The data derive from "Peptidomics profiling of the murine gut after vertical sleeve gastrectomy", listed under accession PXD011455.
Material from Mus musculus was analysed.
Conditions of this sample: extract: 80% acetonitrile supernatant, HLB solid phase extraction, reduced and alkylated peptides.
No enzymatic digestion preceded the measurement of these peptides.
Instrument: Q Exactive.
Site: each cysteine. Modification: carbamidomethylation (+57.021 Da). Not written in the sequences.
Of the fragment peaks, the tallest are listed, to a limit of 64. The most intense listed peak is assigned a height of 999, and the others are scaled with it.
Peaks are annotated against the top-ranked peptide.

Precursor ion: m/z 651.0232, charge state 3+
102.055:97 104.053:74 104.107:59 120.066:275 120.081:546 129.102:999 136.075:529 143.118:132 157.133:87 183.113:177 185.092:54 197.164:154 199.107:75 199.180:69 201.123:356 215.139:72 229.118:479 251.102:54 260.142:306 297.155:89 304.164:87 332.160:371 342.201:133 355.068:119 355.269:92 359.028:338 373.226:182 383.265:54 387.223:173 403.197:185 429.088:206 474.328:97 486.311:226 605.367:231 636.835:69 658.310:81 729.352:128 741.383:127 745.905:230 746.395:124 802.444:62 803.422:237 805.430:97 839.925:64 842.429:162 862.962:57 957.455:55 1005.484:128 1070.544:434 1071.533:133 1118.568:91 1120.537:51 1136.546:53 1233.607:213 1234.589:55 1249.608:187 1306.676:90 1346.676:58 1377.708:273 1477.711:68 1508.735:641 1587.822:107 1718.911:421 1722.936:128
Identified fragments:
120.066	y1 +T
474.328	y4 +KIL
605.367	y5 +M
805.430	y14^2
1722.936	y15 +L
229.118	b2 +LD
342.201	b3 +L
741.383	b7
1070.544	b10 +LTD
1233.607	b11 +Y
1346.676	b12 +L
1477.711	b13 +M
803.422	b14^2 +K
1718.911	b15 +I
102.055	y1-H2O
215.139	y2-H2O
1587.822	b14-H2O
201.123	a2
355.269	internal KIL
373.226	internal LMK
486.311	internal LMKI
104.053	imm. M
136.075	imm. Y
Putative IDs:
- LDLAGRDLTDYLMKILT, probability 0.98
Mods: none
Calculated mass: 1950.0496 Da
Precursor mass error: -0.9 ppm
Share of listed intensity explained: 40%
Order taken from the database: L1-D2, A4-D7, L8-D10